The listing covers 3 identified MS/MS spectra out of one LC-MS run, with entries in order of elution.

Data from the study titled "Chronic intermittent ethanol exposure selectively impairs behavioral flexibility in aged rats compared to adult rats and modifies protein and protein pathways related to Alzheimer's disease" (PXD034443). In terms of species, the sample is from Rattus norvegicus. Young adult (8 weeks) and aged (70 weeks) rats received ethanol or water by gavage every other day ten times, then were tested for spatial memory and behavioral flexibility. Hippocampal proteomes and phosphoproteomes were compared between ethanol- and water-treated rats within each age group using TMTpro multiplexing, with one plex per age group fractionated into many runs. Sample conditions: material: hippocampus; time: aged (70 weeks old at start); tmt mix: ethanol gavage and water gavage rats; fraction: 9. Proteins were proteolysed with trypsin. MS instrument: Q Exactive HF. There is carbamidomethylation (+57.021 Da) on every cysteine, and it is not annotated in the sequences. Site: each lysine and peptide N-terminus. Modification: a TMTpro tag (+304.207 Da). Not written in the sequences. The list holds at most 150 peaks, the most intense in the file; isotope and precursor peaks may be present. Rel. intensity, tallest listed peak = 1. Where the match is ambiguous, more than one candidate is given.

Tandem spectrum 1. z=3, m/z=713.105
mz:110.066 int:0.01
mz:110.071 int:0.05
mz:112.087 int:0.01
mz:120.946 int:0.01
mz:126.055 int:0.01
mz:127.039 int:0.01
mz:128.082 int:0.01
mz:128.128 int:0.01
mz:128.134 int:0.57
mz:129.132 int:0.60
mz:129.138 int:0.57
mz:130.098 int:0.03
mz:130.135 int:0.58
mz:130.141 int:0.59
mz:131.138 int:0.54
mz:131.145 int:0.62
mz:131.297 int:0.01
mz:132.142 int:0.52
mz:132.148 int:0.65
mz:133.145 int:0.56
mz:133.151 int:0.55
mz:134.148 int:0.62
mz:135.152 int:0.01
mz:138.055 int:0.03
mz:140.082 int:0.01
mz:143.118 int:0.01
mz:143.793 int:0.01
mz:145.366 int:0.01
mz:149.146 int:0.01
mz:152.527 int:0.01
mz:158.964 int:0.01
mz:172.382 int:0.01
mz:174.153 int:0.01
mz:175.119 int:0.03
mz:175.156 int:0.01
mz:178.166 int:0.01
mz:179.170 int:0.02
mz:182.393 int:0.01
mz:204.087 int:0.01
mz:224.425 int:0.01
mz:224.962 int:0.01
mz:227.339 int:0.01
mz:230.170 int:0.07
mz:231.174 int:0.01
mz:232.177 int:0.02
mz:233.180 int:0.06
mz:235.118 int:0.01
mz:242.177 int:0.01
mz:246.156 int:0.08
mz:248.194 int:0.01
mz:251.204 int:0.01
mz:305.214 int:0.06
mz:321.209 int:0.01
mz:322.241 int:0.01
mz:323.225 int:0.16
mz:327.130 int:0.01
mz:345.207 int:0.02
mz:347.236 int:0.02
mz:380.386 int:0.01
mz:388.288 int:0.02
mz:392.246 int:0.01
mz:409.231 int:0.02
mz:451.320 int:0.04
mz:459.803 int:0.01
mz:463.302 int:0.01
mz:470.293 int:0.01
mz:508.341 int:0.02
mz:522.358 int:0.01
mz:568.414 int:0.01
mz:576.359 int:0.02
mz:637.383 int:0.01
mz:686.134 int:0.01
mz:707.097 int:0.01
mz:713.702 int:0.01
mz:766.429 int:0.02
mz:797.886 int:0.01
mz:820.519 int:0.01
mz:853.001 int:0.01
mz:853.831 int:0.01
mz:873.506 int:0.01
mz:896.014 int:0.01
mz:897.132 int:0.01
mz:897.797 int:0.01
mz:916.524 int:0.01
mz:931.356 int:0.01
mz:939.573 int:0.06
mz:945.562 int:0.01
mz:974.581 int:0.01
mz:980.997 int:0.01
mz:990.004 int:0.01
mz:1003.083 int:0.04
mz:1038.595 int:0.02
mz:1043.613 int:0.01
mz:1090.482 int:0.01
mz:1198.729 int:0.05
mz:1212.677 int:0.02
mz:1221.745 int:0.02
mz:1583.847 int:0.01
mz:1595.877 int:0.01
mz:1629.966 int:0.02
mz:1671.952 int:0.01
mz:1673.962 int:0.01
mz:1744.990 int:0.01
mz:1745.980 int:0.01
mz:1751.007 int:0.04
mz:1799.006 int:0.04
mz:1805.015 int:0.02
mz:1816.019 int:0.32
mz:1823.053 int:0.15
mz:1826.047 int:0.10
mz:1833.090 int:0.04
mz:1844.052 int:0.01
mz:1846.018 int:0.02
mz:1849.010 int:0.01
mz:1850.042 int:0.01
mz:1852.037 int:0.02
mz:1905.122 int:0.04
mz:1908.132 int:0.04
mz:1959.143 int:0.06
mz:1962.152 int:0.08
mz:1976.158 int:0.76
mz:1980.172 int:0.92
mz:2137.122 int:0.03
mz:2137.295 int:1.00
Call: SKDKEEGK (confidence 0.90)
Elemental formula: C69[13C]28H165N15[15N]8O28; Protein match: Rab-like protein 6 (Rabl6, A6JT87); Order taken from the database: K2-D3
Matched peaks: reporter ion at 128.128, reporter ion at 128.134, reporter ion at 129.132, reporter ion at 129.138, reporter ion at 130.135, reporter ion at 130.141, reporter ion at 131.138, reporter ion at 131.145, reporter ion at 132.142, reporter ion at 132.148, reporter ion at 133.145, reporter ion at 133.151, reporter ion at 134.148, reporter ion at 135.152, tag ion at 305.214, b1 at 392.246, y1 at 451.320, b3++ at 470.293, y2 at 508.341, y3 at 637.383, prec-H2O+++ at 707.097, y4 at 766.429, b3 at 939.573, y5 at 1198.729, b6 at 1629.966, prec at 2137.295

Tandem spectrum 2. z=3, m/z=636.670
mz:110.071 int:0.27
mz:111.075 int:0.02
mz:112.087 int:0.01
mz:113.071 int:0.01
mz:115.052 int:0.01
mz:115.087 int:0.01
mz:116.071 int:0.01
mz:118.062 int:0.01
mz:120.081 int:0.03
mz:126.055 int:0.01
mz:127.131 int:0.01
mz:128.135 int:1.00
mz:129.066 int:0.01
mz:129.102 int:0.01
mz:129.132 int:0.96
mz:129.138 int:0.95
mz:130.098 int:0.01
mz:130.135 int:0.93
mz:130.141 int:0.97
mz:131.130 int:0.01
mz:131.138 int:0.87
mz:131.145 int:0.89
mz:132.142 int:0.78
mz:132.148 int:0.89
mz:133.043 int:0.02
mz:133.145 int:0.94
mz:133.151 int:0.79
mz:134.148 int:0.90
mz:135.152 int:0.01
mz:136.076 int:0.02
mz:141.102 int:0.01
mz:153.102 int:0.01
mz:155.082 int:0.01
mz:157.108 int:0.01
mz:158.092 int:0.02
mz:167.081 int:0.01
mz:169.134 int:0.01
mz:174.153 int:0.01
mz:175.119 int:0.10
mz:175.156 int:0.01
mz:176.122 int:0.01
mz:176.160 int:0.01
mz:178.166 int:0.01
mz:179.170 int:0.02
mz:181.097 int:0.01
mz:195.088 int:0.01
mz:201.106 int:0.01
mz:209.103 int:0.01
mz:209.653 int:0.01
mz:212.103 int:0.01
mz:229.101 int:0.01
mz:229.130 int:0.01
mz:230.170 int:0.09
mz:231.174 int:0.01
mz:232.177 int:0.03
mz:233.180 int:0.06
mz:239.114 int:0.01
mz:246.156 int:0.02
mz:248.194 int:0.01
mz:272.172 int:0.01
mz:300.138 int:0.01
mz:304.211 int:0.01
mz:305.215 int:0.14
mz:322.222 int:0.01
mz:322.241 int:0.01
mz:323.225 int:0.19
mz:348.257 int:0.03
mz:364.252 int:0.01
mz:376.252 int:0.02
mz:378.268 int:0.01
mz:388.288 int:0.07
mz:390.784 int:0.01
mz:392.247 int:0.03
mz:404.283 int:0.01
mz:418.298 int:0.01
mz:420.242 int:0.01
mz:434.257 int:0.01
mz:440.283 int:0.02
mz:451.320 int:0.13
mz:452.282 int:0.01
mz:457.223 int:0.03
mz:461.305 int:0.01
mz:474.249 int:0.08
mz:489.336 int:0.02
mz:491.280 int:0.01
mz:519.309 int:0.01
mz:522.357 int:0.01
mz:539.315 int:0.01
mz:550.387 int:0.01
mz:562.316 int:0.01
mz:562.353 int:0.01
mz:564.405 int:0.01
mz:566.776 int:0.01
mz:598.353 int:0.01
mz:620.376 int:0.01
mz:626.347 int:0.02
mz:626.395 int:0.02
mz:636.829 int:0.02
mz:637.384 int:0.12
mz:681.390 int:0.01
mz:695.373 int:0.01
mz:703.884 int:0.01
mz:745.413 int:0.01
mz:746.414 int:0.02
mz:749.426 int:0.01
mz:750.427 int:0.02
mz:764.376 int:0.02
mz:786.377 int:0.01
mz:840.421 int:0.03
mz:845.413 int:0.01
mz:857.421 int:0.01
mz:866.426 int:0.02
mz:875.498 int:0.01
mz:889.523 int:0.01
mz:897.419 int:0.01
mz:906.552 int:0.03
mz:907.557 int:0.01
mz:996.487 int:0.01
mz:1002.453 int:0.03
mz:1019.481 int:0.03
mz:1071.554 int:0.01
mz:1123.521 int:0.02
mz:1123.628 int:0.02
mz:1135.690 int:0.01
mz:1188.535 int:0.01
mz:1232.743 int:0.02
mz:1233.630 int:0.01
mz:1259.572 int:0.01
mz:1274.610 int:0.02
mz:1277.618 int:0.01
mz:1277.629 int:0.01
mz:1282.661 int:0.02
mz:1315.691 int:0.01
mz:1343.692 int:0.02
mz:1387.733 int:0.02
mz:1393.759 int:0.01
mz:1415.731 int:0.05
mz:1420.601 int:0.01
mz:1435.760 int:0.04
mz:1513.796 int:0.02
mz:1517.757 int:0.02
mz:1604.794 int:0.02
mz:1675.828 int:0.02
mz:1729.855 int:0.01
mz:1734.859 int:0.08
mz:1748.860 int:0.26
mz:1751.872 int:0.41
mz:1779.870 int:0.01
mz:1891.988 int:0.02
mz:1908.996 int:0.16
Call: SFSCSEKPMAR (confidence 0.90)
Elemental formula: C69[13C]14H136N18[15N]4O24S2; Order taken from the database: S5-E6, P8-M9
Matched peaks: imm. R-NH3 at 112.087, imm. F at 120.081, reporter ion at 127.131, reporter ion at 128.135, reporter ion at 129.132, reporter ion at 129.138, reporter ion at 130.135, reporter ion at 130.141, reporter ion at 131.138, reporter ion at 131.145, reporter ion at 132.142, reporter ion at 132.148, imm. C(cam) at 133.043, reporter ion at 133.145, reporter ion at 133.151, reporter ion at 134.148, reporter ion at 135.152, y1-H2O at 157.108, y1-NH3 at 158.092, y1 at 175.119, y1 iso1 at 176.122, y2-NH3 at 229.130, y2 at 246.156, tag ion at 305.215, a1 at 364.252, b1 at 392.247, y4-NH3 at 457.223, y4 at 474.249, b2 at 539.315, a3 at 598.353, b3 at 626.347, b4 at 786.377, y5-NH3 at 889.523, y5 at 906.552, y5 iso1 at 907.557, b6 at 1002.453, y8 at 1282.661, b8-H2O at 1513.796

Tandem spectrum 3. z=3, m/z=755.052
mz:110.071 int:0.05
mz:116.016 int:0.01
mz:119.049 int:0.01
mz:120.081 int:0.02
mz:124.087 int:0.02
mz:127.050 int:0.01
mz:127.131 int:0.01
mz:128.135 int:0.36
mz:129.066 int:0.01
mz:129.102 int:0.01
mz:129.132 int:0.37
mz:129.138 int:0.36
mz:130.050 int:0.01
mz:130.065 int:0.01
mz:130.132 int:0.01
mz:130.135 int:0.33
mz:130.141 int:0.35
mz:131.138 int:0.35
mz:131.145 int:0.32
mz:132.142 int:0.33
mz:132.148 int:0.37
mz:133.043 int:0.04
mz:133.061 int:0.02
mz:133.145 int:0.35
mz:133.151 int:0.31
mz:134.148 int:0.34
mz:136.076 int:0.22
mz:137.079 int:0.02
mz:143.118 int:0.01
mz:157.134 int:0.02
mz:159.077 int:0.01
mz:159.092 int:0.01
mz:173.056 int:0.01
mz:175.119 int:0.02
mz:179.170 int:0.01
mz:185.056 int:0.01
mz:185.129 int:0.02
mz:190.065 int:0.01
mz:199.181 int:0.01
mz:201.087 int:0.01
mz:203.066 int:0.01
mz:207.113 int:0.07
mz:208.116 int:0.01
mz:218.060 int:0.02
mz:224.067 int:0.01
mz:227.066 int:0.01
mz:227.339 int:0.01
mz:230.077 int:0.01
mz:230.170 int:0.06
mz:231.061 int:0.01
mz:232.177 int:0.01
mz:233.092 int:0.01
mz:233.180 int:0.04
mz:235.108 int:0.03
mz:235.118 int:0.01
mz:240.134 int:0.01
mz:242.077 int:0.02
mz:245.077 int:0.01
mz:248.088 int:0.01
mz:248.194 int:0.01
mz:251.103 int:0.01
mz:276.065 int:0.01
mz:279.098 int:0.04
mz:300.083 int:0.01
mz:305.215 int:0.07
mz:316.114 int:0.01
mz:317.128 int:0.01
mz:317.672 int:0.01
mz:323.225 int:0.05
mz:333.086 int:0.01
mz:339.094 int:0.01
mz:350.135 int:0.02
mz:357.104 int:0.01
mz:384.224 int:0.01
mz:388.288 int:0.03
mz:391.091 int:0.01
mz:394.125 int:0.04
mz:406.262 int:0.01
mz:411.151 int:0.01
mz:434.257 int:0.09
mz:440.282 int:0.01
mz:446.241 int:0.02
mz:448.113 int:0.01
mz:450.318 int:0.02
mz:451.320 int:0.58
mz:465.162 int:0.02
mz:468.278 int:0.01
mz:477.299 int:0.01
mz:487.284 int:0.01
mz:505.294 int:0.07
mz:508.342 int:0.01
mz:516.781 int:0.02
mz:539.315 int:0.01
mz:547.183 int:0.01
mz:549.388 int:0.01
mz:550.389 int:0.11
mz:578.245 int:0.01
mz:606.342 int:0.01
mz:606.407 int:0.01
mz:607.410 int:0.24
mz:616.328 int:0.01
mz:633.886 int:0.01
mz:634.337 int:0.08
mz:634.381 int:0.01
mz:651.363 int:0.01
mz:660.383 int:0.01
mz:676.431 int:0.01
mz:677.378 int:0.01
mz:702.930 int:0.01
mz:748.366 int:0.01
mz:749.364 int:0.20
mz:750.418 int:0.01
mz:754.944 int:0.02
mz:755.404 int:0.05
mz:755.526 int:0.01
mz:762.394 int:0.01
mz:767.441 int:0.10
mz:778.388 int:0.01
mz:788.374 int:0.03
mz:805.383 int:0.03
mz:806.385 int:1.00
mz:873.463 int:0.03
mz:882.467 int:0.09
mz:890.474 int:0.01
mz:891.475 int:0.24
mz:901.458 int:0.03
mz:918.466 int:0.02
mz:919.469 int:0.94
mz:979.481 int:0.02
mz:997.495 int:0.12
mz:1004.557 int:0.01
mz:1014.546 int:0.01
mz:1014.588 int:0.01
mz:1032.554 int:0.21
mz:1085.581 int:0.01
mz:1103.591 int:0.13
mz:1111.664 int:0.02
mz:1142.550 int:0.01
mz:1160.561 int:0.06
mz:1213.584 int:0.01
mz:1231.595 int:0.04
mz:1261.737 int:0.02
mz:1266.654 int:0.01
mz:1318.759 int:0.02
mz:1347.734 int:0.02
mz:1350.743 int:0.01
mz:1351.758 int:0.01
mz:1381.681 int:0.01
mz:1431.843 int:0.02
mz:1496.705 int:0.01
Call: EAEDGIIAYDDCGVK (confidence 0.99)
Elemental formula: C85[13C]14H157N19[15N]4O34S; Protein match: Cold shock domain-containing protein E1 (Csde1, P18395); Order taken from the database: none
Matched peaks: reporter ion at 127.131, reporter ion at 128.135, reporter ion at 129.132, reporter ion at 129.138, reporter ion at 130.132, reporter ion at 130.135, reporter ion at 130.141, reporter ion at 131.138, reporter ion at 131.145, reporter ion at 132.142, reporter ion at 132.148, imm. C(cam) at 133.043, reporter ion at 133.145, reporter ion at 133.151, reporter ion at 134.148, imm. Y at 136.076, imm. Y iso1 at 137.079, int(IA-CO) at 157.134, int(DG) at 173.056, int(IA) at 185.129, int(CG-CO) at 190.065, int(AE) at 201.087, int(DD-CO) at 203.066, int(AY-CO) at 207.113, int(AY-CO) iso1 at 208.116, int(CG) at 218.060, int(ED-H2O) at 227.066, int(DD) at 231.061, int(AY) at 235.108, int(ED) at 245.077, int(YD-CO) at 251.103, int(DC) at 276.065, int(YD) at 279.098, tag ion at 305.215, int(AED) at 316.114, int(CGV) at 317.128, int(DCG) at 333.086, int(AYD) at 350.135, y4++ at 384.224, int(DDC) at 391.091, int(YDD) at 394.125, a1 at 406.262, b1 at 434.257, int(DDCG) at 448.113, y1 at 451.320, int(AYDD) at 465.162, a2 at 477.299, b2-H2O at 487.284, b2 at 505.294, y2 at 550.389, a3 at 606.342, y3 at 607.410, b3-H2O at 616.328, b3 at 634.337, b4 at 749.364, y4-NH3 at 750.418, y4 at 767.441, a5 at 778.388, b5-H2O at 788.374, b5 at 806.385, y5 at 882.467, a6 at 891.475, b6-H2O at 901.458, b6 at 919.469, y6-H2O at 979.481, y6 at 997.495, a7 at 1004.557, b7-H2O at 1014.546, b7 at 1032.554, b8-H2O at 1085.581, b8 at 1103.591, y7-H2O at 1142.550, y7 at 1160.561, y8-H2O at 1213.584, y8 at 1231.595, b9 at 1266.654, b10 at 1381.681, b11 at 1496.705